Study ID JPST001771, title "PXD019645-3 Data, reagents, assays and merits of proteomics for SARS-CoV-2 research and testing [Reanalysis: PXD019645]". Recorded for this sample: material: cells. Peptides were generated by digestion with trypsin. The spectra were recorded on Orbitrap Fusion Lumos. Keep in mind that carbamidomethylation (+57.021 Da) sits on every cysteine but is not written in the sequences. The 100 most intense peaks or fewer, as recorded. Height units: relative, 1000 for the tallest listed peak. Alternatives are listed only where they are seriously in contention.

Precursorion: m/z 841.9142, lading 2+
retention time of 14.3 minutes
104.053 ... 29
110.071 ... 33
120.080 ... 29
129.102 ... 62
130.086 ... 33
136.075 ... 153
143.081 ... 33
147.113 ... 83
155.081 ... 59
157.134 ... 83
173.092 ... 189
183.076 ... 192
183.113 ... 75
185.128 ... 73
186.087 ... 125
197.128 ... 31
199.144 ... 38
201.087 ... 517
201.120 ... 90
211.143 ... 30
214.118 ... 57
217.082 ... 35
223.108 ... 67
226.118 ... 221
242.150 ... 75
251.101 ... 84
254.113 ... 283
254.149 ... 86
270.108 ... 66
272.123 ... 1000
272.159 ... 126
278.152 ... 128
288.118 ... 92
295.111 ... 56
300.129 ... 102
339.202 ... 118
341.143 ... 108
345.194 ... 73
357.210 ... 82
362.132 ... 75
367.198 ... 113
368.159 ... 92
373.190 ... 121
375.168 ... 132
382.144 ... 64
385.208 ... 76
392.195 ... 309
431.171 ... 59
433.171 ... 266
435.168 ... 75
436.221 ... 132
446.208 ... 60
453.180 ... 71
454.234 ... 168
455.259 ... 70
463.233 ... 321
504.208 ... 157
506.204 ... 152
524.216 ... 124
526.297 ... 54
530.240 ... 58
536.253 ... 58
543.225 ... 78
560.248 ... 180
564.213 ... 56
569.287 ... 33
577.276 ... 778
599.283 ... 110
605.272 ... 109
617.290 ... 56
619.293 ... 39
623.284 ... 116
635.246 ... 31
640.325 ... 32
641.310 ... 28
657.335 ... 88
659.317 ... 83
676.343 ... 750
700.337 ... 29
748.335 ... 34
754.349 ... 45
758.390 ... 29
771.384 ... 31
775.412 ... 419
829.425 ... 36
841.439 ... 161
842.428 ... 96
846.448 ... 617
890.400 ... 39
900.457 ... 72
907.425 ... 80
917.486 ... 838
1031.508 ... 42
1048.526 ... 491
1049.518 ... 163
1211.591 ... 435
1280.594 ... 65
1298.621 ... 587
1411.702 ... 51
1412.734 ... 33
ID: EAALSYMAAVVNANMK [very high]
Formula: C72H119N19O23S2; Explained intensity: 74%; Bond coverage: 14 of 15; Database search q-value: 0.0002
Annotated peaks:
272.123 → b3
917.486 → y9
577.276 → y5
676.343 → y6
846.448 → y8
1298.621 → y12
201.087 → b2
1048.526 → y10
1211.591 → y11
775.412 → y7
463.233 → y4
392.195 → y3
254.113 → b3-H2O
183.076 → b2-H2O
173.092 → a2
560.248 → y5-NH3
454.234 → b5-H2O
136.075 → imm(Y)
375.168 → y3-NH3
278.152 → y2
272.159 → ALS internal
186.087 → NA internal
373.190 → MAAV internal
367.198 → b4-H2O
300.129 → NAN internal
254.149 → ALS-H2O internal
251.101 → SY internal
659.317 → y6-NH3
157.134 → AL-CO internal
147.113 → y1
357.210 → a4
385.208 → b4
242.150 → AAV internal
185.128 → AL internal
900.457 → y9-NH3
453.180 → SYMA internal
223.108 → SY-CO internal
382.144 → SYM internal
129.102 → y1-H2O
446.208 → y4-NH3
431.171 → NANM internal
214.118 → VN internal
617.290 → b6-H2O
295.111 → YM internal
1411.702 → y13
1031.508 → y10-NH3
890.400 → b9-H2O
199.144 → VV internal
829.425 → y8-NH3
748.335 → b7-H2O
143.081 → AA internal
130.086 → y1-NH3
104.053 → imm(M)
758.390 → y7-NH3